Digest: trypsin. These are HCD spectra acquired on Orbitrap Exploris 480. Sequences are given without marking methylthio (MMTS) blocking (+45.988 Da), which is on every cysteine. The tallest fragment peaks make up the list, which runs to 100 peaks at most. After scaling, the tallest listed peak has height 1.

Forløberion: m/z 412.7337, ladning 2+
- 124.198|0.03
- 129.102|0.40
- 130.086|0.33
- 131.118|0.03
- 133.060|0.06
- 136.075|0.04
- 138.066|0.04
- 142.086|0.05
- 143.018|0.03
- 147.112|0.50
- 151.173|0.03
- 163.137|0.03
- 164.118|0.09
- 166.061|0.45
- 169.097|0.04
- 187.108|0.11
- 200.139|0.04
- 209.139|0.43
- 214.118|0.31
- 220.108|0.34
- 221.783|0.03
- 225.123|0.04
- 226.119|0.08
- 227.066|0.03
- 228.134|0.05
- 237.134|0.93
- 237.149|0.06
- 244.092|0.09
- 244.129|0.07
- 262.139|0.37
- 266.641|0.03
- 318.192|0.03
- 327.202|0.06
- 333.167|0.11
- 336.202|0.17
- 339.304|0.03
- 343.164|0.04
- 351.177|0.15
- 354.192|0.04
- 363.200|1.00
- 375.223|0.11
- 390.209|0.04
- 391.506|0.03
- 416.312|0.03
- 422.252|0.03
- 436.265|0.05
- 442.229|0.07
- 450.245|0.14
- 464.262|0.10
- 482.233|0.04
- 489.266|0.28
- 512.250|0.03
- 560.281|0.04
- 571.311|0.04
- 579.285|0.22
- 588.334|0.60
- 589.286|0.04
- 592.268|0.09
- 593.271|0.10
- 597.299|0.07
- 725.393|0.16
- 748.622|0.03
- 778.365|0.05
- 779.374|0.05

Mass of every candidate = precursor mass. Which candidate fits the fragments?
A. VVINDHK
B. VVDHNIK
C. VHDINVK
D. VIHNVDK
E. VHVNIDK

Answer E: VHVNIDK.

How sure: confident, 99%
Peak annotations: 129.102 = y1-H2O+ | 130.086 = y1-NH3+ | 147.112 = y1+ | 200.139 = int. NI-CO | 209.139 = a2+ | 214.118 = int. VN | 228.134 = int. NI | 237.134 = b2+ | 244.129 = y2-H2O+ | 262.139 = y2+ | 318.192 = b3-H2O+ | 327.202 = int. VNI | 336.202 = b3+ | 343.164 = int. NID | 351.177 = int. HVN | 354.192 = y6-H2O++ | 363.200 = y6++ | 375.223 = y3+ | 422.252 = a4+ | 442.229 = int. VNID | 450.245 = b4+ | 464.262 = int. HVNI | 489.266 = y4+ | 571.311 = y5-NH3+ | 588.334 = y5+ | 725.393 = y6+